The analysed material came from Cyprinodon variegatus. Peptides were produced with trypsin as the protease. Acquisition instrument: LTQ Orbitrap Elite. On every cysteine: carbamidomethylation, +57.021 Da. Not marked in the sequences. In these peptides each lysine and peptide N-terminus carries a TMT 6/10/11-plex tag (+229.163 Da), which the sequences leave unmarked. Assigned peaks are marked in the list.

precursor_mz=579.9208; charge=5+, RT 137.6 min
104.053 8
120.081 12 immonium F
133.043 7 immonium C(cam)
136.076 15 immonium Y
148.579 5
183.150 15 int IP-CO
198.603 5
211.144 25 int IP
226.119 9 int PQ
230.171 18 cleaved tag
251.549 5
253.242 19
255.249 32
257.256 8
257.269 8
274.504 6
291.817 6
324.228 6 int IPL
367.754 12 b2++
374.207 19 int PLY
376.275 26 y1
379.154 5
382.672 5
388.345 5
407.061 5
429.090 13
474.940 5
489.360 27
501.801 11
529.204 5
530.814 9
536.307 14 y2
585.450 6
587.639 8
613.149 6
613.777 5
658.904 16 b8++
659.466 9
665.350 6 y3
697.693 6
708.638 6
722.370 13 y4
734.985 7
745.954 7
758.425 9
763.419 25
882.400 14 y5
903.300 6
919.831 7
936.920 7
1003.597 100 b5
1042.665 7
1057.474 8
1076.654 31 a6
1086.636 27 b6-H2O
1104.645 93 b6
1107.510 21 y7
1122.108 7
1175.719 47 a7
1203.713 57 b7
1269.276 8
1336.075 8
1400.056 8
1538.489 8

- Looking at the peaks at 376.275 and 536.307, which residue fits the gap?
  With a residue mass of 160.031, cysteine (C) with carbamidomethylation matches the gap of 160.032.

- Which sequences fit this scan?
  FKPGDTVIPLYVPQCGECK
Confidence: almost certain

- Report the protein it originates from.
  S-(hydroxymethyl)glutathione dehydrogenase (A0A3Q2DLU3), residues 85 to 103.

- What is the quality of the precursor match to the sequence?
  Referenced to the computed m/z of 579.9201, the error is +1.1 ppm.